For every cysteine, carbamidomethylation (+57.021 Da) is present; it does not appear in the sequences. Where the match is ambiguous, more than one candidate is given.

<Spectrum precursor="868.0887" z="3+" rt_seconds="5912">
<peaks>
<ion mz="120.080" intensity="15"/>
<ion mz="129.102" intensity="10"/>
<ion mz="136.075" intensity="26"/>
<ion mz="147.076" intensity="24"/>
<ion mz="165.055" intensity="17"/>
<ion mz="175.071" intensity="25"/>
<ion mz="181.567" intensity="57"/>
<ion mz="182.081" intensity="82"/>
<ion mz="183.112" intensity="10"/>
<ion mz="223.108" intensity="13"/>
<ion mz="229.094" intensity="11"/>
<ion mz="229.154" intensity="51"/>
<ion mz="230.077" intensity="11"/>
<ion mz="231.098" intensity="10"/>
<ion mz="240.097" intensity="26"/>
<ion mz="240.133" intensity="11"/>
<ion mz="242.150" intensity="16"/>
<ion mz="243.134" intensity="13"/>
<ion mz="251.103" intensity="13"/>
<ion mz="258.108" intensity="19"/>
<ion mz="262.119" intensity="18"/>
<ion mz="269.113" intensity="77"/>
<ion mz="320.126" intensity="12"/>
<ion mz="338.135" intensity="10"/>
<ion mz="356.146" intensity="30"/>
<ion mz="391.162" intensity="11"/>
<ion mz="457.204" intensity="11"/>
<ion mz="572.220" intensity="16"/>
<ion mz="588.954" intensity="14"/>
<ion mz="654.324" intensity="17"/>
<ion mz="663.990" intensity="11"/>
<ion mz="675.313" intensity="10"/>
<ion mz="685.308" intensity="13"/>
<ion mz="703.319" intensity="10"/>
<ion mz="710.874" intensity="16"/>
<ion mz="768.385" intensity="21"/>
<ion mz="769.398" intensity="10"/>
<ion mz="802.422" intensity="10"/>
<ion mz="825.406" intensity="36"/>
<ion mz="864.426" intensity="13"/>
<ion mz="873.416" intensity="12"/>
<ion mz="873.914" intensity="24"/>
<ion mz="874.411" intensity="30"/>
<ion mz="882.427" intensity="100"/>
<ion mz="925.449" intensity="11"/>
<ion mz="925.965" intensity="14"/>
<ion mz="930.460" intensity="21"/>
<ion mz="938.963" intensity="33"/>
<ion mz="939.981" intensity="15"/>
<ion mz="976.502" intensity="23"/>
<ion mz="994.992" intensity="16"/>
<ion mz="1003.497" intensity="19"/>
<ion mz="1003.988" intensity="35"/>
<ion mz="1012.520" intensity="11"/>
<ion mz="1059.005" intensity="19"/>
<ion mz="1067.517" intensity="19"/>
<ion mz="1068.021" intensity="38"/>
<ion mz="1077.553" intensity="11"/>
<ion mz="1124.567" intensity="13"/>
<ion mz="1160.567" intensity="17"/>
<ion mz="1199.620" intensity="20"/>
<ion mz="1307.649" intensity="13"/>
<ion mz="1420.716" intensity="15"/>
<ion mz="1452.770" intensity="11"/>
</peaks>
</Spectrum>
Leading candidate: FNEKSKELTTEIDNNIEQISSY (0.99)
Theoretical neutral mass: 2601.2446 Da; Precursor error: -0.1 ppm; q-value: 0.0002; Species: Homo sapiens; Stretches of unproven order: F1-N2, K4-L8, T10-E11, Q18-I19
Annotated peaks:
* 120.080 = immonium F
* 136.075 = immonium Y
* 147.076 = SS-CO internal
* 175.071 = SS internal
* 182.081 = y1
* 229.094 = NN internal
* 230.077 = DN internal
* 231.098 = TE internal
* 240.097 = EQ-H2O internal
* 242.150 = QI internal
* 243.134 = EL internal
* 251.103 = y2-H2O
* 258.108 = EQ internal
* 262.119 = b2
* 269.113 = y2
* 338.135 = y3-H2O
* 356.146 = y3
* 391.162 = b3
* 457.204 = IDNN internal
* 654.324 = b11 2+
* 710.874 = b12 2+
* 768.385 = b13 2+
* 825.406 = b14 2+
* 873.416 = b15-H2O 2+
* 873.914 = b15-NH3 2+
* 874.411 = b15-NH3 2+ 13C
* 882.427 = b15 2+
* 930.460 = b16-NH3 2+
* 938.963 = b16 2+
* 976.502 = b8
* 994.992 = b17-NH3 2+
* 1003.497 = b17 2+
* 1059.005 = b18-NH3 2+
* 1067.517 = y9
* 1077.553 = b9
* 1307.649 = b11
* 1420.716 = b12

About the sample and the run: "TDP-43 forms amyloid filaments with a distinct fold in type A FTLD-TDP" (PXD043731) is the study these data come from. The sample originates from Homo sapiens. Proteins were proteolysed with chymotrypsin. Note that the data were acquired on Orbitrap Eclipse with HCD fragmentation.